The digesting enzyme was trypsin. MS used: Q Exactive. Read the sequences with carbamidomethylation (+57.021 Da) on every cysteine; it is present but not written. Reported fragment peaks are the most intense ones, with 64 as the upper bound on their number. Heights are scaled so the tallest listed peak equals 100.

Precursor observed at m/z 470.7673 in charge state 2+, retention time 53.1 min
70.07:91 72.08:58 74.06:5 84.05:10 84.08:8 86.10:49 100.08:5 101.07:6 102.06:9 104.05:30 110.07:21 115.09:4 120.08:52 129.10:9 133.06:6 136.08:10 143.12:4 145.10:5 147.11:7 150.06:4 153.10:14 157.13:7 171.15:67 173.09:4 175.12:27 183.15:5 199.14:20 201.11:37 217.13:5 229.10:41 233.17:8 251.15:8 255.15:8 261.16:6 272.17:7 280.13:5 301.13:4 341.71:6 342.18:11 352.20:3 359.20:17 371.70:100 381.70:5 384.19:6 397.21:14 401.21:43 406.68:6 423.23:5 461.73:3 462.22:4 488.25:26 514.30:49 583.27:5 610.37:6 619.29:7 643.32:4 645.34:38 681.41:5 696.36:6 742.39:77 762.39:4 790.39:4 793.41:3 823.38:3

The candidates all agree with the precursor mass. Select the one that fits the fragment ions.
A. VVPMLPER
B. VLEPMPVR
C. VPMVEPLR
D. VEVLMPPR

A: VVPMLPER.

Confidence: confident
Annotation:
| m/z | ion |
|---|---|
| 70.07 | immonium P |
| 72.08 | immonium V |
| 84.05 | immonium E-H2O |
| 86.10 | immonium L/I |
| 102.06 | immonium E |
| 104.05 | immonium M |
| 171.15 | a2 |
| 175.12 | y1 |
| 199.14 | b2 |
| 201.11 | int(PM-CO) |
| 229.10 | int(PM) |
| 371.70 | y6²⁺ |
| 384.19 | y3-NH3 |
| 401.21 | y3 |
| 514.30 | y4 |
| 645.34 | y5 |
| 742.39 | y6 |